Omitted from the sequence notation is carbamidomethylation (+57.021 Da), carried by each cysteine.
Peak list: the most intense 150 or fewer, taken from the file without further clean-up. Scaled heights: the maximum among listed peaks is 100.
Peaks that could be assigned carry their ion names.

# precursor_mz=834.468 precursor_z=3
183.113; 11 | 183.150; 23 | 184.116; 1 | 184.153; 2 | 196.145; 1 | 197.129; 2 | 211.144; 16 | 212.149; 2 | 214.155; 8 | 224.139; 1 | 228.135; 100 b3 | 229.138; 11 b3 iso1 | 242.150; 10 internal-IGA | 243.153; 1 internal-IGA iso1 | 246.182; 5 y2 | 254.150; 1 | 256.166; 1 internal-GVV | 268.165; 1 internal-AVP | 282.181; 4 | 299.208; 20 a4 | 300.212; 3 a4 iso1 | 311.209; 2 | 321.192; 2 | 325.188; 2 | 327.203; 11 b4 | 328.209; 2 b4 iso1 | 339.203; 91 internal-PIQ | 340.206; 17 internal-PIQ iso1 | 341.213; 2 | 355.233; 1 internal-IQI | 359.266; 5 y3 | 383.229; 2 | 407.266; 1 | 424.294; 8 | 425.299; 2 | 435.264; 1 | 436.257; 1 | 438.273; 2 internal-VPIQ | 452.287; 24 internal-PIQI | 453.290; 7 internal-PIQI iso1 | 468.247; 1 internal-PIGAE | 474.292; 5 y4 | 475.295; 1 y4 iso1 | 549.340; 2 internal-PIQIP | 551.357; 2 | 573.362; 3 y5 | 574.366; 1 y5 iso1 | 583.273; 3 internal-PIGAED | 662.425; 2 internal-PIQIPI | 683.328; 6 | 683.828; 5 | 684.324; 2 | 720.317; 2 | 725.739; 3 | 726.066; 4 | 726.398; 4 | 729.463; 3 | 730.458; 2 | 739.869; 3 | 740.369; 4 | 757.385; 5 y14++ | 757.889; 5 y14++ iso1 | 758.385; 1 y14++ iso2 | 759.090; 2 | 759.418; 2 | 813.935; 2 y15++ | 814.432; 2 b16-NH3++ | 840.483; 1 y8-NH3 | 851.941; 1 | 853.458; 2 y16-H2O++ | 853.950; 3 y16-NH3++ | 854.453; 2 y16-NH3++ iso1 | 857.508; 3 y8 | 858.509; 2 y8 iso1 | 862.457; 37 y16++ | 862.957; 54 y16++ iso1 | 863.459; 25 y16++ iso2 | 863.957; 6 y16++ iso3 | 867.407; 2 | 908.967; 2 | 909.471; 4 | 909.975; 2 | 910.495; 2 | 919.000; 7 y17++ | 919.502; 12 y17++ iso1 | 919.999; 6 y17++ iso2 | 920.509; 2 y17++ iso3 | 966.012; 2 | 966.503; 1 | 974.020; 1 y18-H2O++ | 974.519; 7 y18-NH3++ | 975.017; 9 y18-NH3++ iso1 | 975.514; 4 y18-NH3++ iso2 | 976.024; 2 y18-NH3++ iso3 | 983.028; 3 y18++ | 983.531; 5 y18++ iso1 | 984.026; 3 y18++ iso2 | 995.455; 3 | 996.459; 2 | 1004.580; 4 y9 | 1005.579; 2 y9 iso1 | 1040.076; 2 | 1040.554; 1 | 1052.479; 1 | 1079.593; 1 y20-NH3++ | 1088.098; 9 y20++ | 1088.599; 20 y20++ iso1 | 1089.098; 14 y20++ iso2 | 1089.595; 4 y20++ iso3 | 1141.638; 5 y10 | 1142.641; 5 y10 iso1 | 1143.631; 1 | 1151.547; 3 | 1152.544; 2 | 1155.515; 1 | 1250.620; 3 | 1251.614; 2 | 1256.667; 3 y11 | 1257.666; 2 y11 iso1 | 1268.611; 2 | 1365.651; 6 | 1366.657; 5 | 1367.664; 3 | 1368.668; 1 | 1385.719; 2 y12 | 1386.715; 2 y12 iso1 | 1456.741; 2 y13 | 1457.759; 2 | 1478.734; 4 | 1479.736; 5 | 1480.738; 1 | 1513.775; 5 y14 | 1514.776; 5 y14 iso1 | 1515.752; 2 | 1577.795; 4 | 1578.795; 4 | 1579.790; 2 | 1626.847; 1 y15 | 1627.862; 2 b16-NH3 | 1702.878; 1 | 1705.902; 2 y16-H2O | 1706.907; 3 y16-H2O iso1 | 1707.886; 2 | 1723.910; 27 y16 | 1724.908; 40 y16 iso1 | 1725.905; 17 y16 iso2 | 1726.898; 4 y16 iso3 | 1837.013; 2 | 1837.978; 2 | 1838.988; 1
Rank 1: GVAVPIQIPIGAEDHFQGVVDLVK - 99%
PTMs: none; Elemental formula: C115H185N29O33; Calculated mass: 2500.3690 Da; Matched intensity: 76%; Stretches of unproven order: G1-A3, P5-I6, Q17-V19, V23-K24

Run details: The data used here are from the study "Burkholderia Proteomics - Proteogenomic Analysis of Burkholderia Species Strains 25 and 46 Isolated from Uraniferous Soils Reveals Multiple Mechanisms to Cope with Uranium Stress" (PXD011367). Species sampled: Burkholderia sp. H5.7(2011). Sample conditions: strain: SRS-46; genome: SAMN08567954; material: cells; treatment: untreated (no uranium); dose: 0 µM uranium; time: 1 day; medium: 4 M medium with 0.04% yeast extract. Digestion enzyme: trypsin. Analysis was carried out on Q Exactive.